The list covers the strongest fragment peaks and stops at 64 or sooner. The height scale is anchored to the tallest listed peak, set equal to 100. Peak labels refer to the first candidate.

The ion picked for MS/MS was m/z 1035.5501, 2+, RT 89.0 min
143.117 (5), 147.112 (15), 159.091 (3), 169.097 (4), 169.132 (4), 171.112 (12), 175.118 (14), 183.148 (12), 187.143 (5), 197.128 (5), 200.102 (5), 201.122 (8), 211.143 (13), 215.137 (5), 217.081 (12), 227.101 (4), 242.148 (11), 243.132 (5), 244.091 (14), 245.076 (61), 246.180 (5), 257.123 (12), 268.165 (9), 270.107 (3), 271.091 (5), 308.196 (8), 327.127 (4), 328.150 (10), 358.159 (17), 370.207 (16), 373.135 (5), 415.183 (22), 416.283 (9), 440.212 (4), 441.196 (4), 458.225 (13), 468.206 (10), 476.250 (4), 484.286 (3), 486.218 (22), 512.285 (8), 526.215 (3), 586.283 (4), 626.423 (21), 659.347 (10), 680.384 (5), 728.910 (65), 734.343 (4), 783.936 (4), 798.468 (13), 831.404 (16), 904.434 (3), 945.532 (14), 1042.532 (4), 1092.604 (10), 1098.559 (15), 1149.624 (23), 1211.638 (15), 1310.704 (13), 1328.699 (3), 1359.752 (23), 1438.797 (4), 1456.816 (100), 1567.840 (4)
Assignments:
147.112 → y1+
246.180 → y2+
416.283 → y4+
626.423 → y6+
798.468 → y7+
945.532 → y8+
1092.604 → y9+
1149.624 → y10+
1359.752 → y12+
680.384 → y12++
1456.816 → y13+
728.910 → y13++
245.076 → b2+
358.159 → b3+
415.183 → b4+
486.218 → b5+
1438.797 → y13-H2O+
1567.840 → y14-NH3+
783.936 → y14-H2O++
468.206 → b5-H2O+
904.434 → b9-NH3+
217.081 → a2+
458.225 → a5+
143.117 → internal-LG-CO
171.112 → internal-LG
183.148 → internal-PL-CO
200.102 → internal-AQ
211.143 → internal-PL
215.137 → internal-EL-CO
242.148 → internal-LGA
243.132 → internal-EL
257.123 → internal-GAQ
268.165 → internal-PLG
270.107 → internal-D[+57.0215]P
308.196 → internal-PPL
370.207 → internal-LGAQ
440.212 → internal-D[+57.0215]PLG
512.285 → internal-PPLGF
734.343 → internal-PLGFFD[+57.0215]
Candidate sequences: {"DELGAQPPLGFFD[+57.0215]PLGLVK": 0.90}
Calculated monoisotopic mass: 2069.0833 Da; Precursor error: +1.1 ppm; Share of listed intensity explained: 77%; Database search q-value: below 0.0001; Protein: Protein fucoxanthin chlorophyll a/c protein (PTTT1_LOCUS50574, A0A8J9X892); Protein positions: 36-54; Neutral mass: 2069.086 Da; Residues whose order the peaks leave open: D1-E2, P8-L9, P14-L15, G16-L17

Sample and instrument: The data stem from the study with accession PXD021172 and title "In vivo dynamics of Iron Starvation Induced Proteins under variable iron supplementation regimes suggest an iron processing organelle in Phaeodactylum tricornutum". The sample was sourced from Phaeodactylum tricornutum. Protease for the digest: trypsin. Instrument for these spectra: Q Exactive Plus.